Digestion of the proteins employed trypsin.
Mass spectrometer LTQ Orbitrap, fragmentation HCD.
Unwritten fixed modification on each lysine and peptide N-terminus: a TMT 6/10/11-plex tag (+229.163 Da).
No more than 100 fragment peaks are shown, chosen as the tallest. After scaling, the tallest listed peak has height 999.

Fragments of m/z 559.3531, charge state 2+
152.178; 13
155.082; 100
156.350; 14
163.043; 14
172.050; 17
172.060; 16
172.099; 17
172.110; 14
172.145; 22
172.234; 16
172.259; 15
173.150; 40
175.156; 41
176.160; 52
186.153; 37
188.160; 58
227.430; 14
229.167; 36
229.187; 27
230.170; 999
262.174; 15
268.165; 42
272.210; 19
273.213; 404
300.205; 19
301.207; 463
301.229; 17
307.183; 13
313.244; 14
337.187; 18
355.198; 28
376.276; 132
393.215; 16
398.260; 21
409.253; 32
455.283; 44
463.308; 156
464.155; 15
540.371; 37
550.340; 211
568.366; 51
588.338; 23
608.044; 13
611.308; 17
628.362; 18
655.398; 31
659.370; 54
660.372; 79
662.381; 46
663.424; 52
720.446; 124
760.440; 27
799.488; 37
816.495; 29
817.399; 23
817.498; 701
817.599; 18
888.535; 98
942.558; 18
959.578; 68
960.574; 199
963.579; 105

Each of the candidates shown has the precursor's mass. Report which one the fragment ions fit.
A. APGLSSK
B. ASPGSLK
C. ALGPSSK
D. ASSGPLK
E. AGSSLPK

A fits best. Matches among the b and y ions: 12 for A, 4 for B, 8 for C, 4 for D and 4 for E.

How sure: 99%
Peak assignments: {"tag ion": 230.170, "y6": 817.498, "b1": 301.207, "a1": 273.213, "y3": 550.340, "y2": 463.308, "y1": 376.276, "y5": 720.446, "internal PG": 155.082, "y4": 663.424, "b4": 568.366, "b3": 455.283, "internal PGL": 268.165, "a4": 540.371, "y6-H2O": 799.488, "y6 2+": 409.253, "b5": 655.398, "internal PGLS": 355.198, "b2": 398.260}